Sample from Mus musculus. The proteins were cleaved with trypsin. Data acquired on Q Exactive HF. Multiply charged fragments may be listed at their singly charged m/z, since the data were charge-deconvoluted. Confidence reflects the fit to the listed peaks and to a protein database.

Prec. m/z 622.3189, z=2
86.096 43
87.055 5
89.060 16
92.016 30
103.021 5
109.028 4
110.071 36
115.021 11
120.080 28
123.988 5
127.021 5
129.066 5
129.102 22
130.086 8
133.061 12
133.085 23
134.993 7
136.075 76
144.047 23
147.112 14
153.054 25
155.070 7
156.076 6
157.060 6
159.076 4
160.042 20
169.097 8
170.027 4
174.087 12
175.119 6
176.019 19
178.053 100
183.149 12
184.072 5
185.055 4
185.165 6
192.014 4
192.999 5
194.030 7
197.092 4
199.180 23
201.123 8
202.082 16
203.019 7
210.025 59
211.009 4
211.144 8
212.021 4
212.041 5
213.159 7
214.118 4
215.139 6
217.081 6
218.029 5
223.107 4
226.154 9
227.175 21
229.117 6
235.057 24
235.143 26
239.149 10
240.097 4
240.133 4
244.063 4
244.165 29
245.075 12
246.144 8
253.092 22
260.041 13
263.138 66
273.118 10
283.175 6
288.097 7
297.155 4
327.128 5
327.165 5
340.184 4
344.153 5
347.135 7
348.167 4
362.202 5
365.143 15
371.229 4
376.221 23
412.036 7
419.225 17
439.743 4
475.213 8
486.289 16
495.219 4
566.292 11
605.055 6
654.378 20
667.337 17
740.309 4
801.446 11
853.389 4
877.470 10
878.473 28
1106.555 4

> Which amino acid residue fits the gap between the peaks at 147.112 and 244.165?
Delta = 97.053; match: proline (P) (residue mass 97.053).

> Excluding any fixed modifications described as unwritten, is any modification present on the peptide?
Modifications to report: none.

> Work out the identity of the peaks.
86.096 is imm(L/I) | 110.071 is imm(H) | 120.080 is imm(F) | 129.102 is y1-H2O | 130.086 is y1-NH3 | 147.112 is y1 | 226.154 is y2-H2O | 244.165 is y2 | 253.092 is b2 | 348.167 is b3-H2O | 439.743 is y8 2+ | 495.219 is b4 | 740.309 is b7 | 853.389 is b8 | 878.473 is y8 | 1106.555 is y10

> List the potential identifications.
HDLETSGLFPK
Probability correct: 0.99
Close rivals: none found

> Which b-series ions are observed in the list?
b2, b4, b7 and b8.

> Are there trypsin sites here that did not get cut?
Zero.